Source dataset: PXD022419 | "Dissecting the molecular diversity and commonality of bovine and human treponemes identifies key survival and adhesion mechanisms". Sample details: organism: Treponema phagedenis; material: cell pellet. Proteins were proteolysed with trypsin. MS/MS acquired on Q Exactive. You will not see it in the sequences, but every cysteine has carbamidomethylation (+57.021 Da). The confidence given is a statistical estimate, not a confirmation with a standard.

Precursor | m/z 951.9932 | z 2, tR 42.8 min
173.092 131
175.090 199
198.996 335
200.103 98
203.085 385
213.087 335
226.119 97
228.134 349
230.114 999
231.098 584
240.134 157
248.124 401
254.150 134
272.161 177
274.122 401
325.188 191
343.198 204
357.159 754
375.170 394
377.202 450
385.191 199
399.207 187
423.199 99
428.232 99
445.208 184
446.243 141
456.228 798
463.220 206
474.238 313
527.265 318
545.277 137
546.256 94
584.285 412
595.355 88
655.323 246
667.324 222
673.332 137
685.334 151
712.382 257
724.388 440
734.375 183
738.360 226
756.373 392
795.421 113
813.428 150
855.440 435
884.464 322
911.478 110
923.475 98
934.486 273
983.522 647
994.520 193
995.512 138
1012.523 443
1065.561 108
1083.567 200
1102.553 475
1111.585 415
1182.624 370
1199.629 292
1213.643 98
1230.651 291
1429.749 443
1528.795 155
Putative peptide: MAATVAQKPGLMGQTAVQT, high, 99%
Formula: C80H139N23O26S2
Calculated mass: 1901.9703 Da
Mass error: +0.8 ppm
Share of listed intensity explained: 53%
Order taken from the database: M1-A2, P9-M12, G13-V17, Q18-T19
Fragment assignments: 248.124 = y2 | 1102.553 = y11 | 1230.651 = y12 | 1429.749 = y14 | 203.085 = b2 | 274.122 = b3 | 375.170 = b4 | 474.238 = b5 | 545.277 = b6 | 673.332 = b7 | 1199.629 = b12 | 230.114 = y2-H2O | 231.098 = y2-NH3 | 357.159 = b4-H2O | 456.228 = b5-H2O | 527.265 = b6-H2O | 655.323 = b7-H2O | 734.375 = b15-H2O++ | 175.090 = a2 | 446.243 = a5 | 173.092 = internal AT | 200.103 = internal AQ | 228.134 = internal VQ | 254.150 = internal ATV-H2O | 272.161 = internal ATV | 343.198 = internal AATV | 399.207 = internal PGLM | 584.285 = internal PGLMGQ